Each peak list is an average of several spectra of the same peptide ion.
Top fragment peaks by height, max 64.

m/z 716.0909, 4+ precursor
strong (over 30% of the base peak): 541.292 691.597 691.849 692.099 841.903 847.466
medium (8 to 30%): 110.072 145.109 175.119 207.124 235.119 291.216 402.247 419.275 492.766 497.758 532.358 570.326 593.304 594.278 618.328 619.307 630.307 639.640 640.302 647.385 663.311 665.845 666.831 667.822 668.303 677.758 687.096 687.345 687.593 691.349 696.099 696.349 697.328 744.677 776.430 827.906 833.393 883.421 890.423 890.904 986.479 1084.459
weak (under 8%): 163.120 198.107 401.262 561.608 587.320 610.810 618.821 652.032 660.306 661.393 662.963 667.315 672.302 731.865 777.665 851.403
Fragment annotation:
692.10 → precursor-H3PO4++++ 2nd isotope
691.85 → precursor-H3PO4++++ isotope
691.60 → precursor-H3PO4++++
841.90 → b14-H3PO4++
847.47 → y6
541.29 → y8++
291.22 → y1
776.43 → y5
532.36 → y3
110.07 → imm. H
593.30 → y14+++
647.39 → y4
986.48 → b8-H3PO4
235.12 → int. PH
492.77 → y7++
419.28 → y2
663.31 → int. PHAEDL
207.12 → int. PH-CO
402.25 → y2-NH3
890.42 → b15-H3PO4++
145.11 → intact tag
1084.46 → b8
672.30 → b16+++
401.26 → y2-H2O
Assignment: (itraq4)-RT(ph)QSSGQDGRPQEEPHAEDLQK(itraq4)
Assignment confidence: tentative
Next best: (itraq4)-RTQS(ph)SGQDGRPQEEPHAEDLQK(itraq4), speculative; (itraq4)-RTQSS(ph)GQDGRPQEEPHAEDLQK(itraq4), speculative
Same sequence; the site is what is uncertain.
Protein match: Phosphatidylinositol 4-phosphate 5-kinase type-1 gamma (Pip5k1c, O70161)
Position in protein: 551-572

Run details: The analysed material came from Mus musculus. Precursors were fragmented using HCD.